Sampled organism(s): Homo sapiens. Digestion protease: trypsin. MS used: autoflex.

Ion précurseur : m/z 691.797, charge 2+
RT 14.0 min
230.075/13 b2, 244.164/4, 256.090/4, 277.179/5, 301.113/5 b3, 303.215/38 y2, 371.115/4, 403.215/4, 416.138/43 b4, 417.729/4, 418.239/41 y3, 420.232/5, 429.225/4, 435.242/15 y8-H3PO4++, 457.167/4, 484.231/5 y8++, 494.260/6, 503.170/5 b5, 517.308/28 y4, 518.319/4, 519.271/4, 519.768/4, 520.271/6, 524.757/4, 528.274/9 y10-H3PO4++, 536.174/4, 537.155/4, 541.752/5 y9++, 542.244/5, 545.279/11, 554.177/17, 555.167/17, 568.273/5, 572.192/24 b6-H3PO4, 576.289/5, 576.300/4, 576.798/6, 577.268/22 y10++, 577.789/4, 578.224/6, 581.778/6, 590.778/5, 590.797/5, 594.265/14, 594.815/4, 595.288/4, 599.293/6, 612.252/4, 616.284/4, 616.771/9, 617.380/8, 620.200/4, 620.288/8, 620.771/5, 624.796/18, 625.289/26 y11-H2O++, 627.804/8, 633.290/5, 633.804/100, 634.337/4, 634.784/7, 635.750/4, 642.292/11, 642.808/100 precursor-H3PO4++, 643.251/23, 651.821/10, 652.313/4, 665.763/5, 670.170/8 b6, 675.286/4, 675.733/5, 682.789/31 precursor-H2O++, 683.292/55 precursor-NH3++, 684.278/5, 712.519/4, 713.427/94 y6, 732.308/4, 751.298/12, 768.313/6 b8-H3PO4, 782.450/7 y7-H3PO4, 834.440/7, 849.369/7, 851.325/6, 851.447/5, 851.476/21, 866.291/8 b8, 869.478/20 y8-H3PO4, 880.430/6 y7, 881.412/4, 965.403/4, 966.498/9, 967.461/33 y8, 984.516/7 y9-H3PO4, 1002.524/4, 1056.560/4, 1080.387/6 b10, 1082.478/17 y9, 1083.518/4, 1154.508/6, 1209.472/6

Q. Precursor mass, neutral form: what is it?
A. The value is 1381.579 Da, the product of (m/z − 1.00728) and 2.

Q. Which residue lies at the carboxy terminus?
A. Arginine, R.

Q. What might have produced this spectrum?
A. DNADSS(ph)PVVDKR - very strong

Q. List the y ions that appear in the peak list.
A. y2, y3, y4, y6, y7, y8, y9 and y10.

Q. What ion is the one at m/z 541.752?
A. The signal at m/z 541.752 is annotated y9++: the last 9 residues (DSSPVVDKR), charge 2+.

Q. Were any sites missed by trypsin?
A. 1 altogether: after K11.